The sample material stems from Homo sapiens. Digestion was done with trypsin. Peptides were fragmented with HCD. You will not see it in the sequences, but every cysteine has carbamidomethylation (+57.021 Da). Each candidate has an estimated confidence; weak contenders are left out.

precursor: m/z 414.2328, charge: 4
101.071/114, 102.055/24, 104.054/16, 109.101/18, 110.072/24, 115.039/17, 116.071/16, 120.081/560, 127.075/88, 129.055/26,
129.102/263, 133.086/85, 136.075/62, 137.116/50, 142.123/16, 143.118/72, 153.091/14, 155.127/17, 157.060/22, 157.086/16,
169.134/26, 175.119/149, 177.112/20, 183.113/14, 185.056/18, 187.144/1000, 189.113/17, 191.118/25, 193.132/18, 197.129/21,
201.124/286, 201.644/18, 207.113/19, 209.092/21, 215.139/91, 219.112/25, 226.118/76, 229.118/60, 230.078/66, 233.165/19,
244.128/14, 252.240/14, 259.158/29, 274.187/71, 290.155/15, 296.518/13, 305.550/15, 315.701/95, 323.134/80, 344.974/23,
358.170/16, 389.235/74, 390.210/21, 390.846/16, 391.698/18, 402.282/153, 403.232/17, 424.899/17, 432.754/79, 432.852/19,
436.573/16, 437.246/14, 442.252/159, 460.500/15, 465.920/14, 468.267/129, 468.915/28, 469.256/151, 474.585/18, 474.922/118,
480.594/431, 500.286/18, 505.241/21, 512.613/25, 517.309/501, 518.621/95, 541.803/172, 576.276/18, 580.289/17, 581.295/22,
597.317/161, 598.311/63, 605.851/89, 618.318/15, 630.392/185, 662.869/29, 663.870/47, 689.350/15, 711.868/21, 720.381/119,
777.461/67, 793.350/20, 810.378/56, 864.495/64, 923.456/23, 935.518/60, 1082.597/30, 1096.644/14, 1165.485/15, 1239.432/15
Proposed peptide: TLN(+0.98)NKFASFIDKVR 0.75; TLNN(+0.98)KFASFIDKVR 0.15; TLNNKFASFIDKVR picked at isotope +1 0.05
Fragment annotation (first sequence): 175.119 = y1, 274.187 = y2, 402.282 = y3, 201.644 = y3++, 517.309 = y4, 259.158 = y4++, 630.392 = y5, 315.701 = y5++, 777.461 = y6, 389.235 = y6++, 864.495 = y7, 432.754 = y7++, 468.267 = y8++, 1082.597 = y9, 541.803 = y9++, 605.851 = y10++, 662.869 = y11++, 442.252 = y11+++, 720.381 = y12++, 480.594 = y12+++, 215.139 = b2, 193.132 = y3-NH3++, 500.286 = y4-NH3, 711.868 = y12-NH3++, 197.129 = b2-H2O, 187.144 = a2, 191.118 = internal-FA-CO, 201.124 = internal-LN(+0.98)-CO, 219.112 = internal-FA, 229.118 = internal-LN(+0.98), 230.078 = internal-N(+0.98)N, 244.128 = internal-DK, 358.170 = internal-N(+0.98)NK, 505.241 = internal-N(+0.98)NKF, 120.081 = imm. F